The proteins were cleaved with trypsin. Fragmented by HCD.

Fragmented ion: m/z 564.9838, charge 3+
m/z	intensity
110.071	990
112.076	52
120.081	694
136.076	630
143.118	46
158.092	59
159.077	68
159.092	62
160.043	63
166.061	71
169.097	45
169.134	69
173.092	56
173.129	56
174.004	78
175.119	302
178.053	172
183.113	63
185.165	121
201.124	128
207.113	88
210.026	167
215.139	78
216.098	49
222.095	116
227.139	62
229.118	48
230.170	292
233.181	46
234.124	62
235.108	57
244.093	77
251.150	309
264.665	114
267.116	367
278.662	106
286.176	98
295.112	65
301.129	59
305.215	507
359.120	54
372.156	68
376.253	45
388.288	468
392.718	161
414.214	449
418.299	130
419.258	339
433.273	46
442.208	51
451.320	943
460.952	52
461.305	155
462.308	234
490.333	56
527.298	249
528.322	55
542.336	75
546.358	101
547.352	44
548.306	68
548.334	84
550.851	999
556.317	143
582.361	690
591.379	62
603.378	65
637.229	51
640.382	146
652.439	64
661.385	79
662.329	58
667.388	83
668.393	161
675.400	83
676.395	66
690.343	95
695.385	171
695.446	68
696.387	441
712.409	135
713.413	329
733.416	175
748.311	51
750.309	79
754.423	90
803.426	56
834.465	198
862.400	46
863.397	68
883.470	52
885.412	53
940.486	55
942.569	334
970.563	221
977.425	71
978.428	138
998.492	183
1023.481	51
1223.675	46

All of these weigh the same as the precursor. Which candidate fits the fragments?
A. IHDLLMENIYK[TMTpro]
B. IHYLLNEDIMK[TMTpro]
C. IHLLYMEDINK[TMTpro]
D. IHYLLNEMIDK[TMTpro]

Answer: B (IHYLLNEDIMK[TMTpro]).

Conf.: firm, 99%
Ions assigned:
110.071 → H immonium
136.076 → Y immonium
251.150 → b2
305.215 → whole tag
359.120 → internal-NED
414.214 → b3
451.320 → y1
527.298 → b4
582.361 → y2
640.382 → b5
695.446 → y3
754.423 → b6
883.470 → b7
998.492 → b8